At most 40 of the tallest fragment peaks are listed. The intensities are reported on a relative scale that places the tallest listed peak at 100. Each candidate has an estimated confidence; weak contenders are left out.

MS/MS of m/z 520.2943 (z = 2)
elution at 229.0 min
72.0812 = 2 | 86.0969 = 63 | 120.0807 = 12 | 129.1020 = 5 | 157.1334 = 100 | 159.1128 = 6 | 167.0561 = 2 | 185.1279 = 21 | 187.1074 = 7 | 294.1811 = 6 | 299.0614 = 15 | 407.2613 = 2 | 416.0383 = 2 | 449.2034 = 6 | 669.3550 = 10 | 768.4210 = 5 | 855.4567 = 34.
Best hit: AISVFDLFK (confident)
PTMs: none | Calculated monoisotopic mass: 1038.5750 Da | Error: -0.9 ppm | Bond coverage: 5 of 8 | Neutral mass: 1038.574 Da | Residues whose order the peaks leave open: A1-I2, F5-D6, F8-K9
Peak annotations: 294.1811 y2, 407.2613 y3, 669.3550 y5, 768.4210 y6, 855.4567 y7, 185.1279 b2, 129.1020 y1-18, 157.1334 a2, 159.1128 SV-28 internal, 187.1074 SV internal, 449.2034 SVFD internal, 72.0812 V immonium, 86.0969 L/I immonium, 120.0807 F immonium

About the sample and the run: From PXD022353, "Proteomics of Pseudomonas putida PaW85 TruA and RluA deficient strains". The sample originates from Pseudomonas putida KT2440. The sample: strain: PaW85 (KT2440 isogenic); material: whole cells; genotype: rluA deletion; medium: M9 glucose + casamino acids; time: mid-log phase. Digestion: trypsin. The experiment used LTQ Orbitrap XL as its mass spectrometer.